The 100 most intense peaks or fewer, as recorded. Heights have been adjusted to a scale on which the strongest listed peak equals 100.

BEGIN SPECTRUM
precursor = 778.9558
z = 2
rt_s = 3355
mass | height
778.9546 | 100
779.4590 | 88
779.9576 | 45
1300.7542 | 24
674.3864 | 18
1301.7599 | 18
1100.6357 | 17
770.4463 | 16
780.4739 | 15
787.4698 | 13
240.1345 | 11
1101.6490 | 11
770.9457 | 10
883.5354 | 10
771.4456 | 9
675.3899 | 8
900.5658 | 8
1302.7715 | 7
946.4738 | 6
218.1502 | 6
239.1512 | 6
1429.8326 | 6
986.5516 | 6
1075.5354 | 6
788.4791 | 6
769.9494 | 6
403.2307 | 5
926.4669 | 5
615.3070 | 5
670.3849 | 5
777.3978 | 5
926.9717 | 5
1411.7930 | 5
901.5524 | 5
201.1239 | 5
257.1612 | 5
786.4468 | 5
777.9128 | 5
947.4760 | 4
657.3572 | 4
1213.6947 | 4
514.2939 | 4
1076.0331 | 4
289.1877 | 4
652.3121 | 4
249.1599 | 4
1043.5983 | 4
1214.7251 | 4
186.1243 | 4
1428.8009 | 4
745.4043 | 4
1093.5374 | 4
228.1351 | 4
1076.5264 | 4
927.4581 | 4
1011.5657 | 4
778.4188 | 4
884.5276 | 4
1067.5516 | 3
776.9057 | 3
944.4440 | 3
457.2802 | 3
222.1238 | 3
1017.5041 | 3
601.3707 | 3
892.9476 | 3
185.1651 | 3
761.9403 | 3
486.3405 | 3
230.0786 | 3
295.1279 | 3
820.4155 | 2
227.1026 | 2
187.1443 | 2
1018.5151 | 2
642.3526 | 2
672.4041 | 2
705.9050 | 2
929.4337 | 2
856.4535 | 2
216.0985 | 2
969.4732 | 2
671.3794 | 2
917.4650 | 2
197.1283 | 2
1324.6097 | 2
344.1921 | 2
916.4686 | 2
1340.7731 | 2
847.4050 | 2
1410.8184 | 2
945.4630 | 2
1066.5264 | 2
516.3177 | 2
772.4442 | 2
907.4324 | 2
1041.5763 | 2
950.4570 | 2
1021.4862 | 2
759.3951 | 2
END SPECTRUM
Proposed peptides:
* KQSLGE(me)LIGTLNAAK [fairly high]
Mods: methylation on E6
Elemental formula: C68H121N19O22
Precursor mass error: +2.4 ppm
Bonds covered: 13 of 14
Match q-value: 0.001
Organism: Homo sapiens
Measured neutral mass: 1555.897 Da
Assigned peaks:
201.1239 → y2-NH3
216.0985 → internal-QS
218.1502 → y2
228.1351 → internal-LN
239.1512 → b2-H2O
240.1345 → b2-NH3
257.1612 → b2
289.1877 → y3
344.1921 → b3
403.2307 → y4
457.2802 → b4
514.2939 → b5
516.3177 → y5
642.3526 → y13-NH3 2+
657.3572 → b6
670.3849 → b13 2+
674.3864 → y7
675.3899 → y7 iso1
705.9050 → b14 2+
769.9494 → precursor-H2O 2+
770.4463 → b7
771.4456 → b7 iso1
772.4442 → b7 iso2
778.9546 → precursor 2+
779.4590 → precursor 2+ iso1
779.9576 → precursor 2+ iso2
787.4698 → y8
788.4791 → y8 iso1
883.5354 → b8
900.5658 → y9
1041.5763 → b10
1043.5983 → y10
1100.6357 → y11
1213.6947 → y12
1300.7542 → y13
1301.7599 → y13 iso1
1302.7715 → y13 iso2
1410.8184 → b14
1411.7930 → y14-NH3
1428.8009 → y14

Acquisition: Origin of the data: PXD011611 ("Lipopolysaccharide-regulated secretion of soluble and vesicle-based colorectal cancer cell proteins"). organism=Homo sapiens. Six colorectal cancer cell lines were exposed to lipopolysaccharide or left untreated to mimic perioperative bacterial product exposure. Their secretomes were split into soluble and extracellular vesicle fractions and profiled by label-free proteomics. Recorded for this sample: health: colorectal cancer. Cleavage enzyme: trypsin. Mass spectrometer: Q Exactive. Fragmentation method: HCD.